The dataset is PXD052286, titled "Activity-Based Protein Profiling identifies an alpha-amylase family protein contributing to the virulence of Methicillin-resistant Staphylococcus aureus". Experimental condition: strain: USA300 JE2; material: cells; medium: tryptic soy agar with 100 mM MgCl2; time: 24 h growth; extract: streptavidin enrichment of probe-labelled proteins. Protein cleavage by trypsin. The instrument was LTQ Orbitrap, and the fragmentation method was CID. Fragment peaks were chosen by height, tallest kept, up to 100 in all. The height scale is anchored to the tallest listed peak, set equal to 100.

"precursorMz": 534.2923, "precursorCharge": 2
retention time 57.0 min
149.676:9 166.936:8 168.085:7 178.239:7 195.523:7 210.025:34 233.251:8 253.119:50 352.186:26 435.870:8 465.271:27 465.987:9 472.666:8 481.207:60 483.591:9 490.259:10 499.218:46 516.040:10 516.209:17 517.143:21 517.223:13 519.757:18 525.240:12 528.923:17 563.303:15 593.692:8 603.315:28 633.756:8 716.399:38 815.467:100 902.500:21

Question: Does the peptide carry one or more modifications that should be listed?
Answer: Modifications to report: none.

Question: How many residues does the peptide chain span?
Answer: 9 residues.

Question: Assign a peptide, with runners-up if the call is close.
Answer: LFVDQIVSF
Match probability: 98%
Also possible: none

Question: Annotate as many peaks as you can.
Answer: 815.467 b7, 253.119 y2, 716.399 b6, 603.315 b5, 465.271 y4, 352.186 y3, 902.500 b8

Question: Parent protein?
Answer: FMN-dependent NADPH-azoreductase (azo1, Q50H63), residues 170 to 178; it is shared, with other genes numbering 3.

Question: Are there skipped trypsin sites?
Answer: No missed sites.